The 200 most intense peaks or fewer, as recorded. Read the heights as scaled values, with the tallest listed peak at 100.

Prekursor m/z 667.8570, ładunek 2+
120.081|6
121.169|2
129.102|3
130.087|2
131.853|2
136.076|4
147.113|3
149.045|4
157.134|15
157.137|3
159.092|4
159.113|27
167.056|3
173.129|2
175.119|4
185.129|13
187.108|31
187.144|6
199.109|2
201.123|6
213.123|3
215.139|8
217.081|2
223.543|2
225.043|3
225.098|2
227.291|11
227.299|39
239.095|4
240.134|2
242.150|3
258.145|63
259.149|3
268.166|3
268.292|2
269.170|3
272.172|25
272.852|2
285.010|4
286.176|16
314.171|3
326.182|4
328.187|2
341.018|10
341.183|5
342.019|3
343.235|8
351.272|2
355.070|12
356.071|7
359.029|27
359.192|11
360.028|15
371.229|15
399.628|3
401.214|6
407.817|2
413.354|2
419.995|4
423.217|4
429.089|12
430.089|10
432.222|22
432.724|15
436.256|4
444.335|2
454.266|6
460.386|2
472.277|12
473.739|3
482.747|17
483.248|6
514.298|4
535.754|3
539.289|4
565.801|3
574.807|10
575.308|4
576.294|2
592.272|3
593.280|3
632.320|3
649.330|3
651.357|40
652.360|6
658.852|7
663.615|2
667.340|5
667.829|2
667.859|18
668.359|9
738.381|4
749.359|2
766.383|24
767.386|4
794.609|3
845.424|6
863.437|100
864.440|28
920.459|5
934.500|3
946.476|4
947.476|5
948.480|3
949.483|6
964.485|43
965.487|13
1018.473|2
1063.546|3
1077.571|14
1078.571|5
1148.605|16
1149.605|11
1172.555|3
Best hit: SVAITPDHLEPR (confidence 0.99)
Error: +0.3 ppm
Matched intensity: 69%
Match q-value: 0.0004
Specificity: one end was not made by the enzyme
Fragment matches: internal AI-CO 157.134, a2 159.113, y1 175.119, internal AI 185.129, b2 187.108, internal IT-CO 187.144, internal TP 199.109, internal IT 215.139, b3-H2O 240.134, b3 258.145, b3 iso1 259.149, internal AIT-H2O 268.166, y2 272.172, internal AIT 286.176, a4 343.235, b4 371.229, y3 401.214, y7-H2O++ 423.217, y7++ 432.222, y7++ iso1 432.724, b5-H2O 454.266, b5 472.277, y8-H2O++ 473.739, y8++ 482.747, y8++ iso1 483.248, y4 514.298, y9++ 539.289, y10-H2O++ 565.801, y10++ 574.807, y10++ iso1 575.308, internal PDHLE 592.272, y5 651.357, y5 iso1 652.360, precursor-H2O++ 658.852, precursor++ 667.859, precursor++ iso1 668.359, y6-NH3 749.359, y6 766.383, y6 iso1 767.386, y7-H2O 845.424, y7 863.437, y7 iso1 864.440, b9 934.500, y8-H2O 946.476, y8 964.485, y8 iso1 965.487, b10 1063.546, y9 1077.571, y9 iso1 1078.571, y10 1148.605, y10 iso1 1149.605

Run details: The biological material was derived from Homo sapiens. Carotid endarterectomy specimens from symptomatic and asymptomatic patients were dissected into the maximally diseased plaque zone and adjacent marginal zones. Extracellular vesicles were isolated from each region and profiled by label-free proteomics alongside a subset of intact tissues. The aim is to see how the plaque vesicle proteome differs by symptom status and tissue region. Digest: trypsin. The peptide ions were fragmented by HCD; the mass spectrometer was Orbitrap Exploris 480.